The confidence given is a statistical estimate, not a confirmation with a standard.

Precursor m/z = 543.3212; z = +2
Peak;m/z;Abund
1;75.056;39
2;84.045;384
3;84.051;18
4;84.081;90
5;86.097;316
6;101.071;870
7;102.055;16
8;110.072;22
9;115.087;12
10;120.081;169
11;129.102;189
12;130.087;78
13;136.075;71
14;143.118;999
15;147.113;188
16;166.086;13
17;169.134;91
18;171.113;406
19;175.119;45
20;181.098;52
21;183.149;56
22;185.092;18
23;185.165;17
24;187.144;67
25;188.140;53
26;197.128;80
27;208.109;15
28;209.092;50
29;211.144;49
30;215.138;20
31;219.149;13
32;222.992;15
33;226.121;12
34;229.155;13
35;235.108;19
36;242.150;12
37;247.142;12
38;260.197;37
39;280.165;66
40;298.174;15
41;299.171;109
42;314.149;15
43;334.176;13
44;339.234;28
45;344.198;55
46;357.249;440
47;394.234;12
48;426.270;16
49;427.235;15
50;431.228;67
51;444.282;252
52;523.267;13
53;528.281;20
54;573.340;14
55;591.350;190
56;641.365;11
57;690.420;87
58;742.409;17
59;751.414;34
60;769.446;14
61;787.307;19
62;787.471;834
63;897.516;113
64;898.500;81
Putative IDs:
1) GIQPVFSPLK (0.99)
Mass error: -0.2 ppm | Cleavages seen: 8 of 9 | Cleavage: one end was not made by the enzyme | Residues whose order the peaks leave open: G1-I2
Fragment matches: y1 +K (147.113) | y2 +L (260.197) | y3 +P (357.249) | y4 +S (444.282) | y5 +F (591.350) | y6 +V (690.420) | y7 +P (787.471) | b2 +GI (171.113) | b3 +Q (299.171) | y1-H2O (129.102) | y1-NH3 (130.087) | y4-H2O (426.270) | y5-H2O (573.340) | y8-H2O (897.516) | y8-NH3 (898.500) | a2 (143.118) | internal PV-CO (169.134) | internal PL-CO (183.149) | internal SP (185.092) | internal PV (197.128) | internal PL (211.144) | internal VF-CO (219.149) | internal QP (226.121) | internal FS (235.108) | internal IQ (242.150) | internal VF (247.142) | internal SPL-H2O (280.165) | internal SPL (298.174) | internal VFS (334.176) | internal PVF (344.198) | internal PVFS (431.228) | internal PVFSP (528.281) | internal PVFSPL (641.365) | imm Q-NH3 (84.045) | imm K-NH3 (84.081) | imm L/I (86.097) | imm Q (101.071) | imm F (120.081)

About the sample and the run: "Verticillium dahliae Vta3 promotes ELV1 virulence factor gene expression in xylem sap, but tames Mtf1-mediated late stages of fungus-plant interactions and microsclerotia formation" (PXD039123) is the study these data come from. The sample comes from Verticillium dahliae JR2. Conditions of this sample: strain: JR2; material: mycelium; medium: potato dextrose medium; time: 5 days growth; extract: GFP-Trap pull-down eluate. Peptides were produced with trypsin as the protease. The instrument in this experiment was Q Exactive HF. Fragment peaks have been charge-reduced to 1+ wherever their charge could be determined.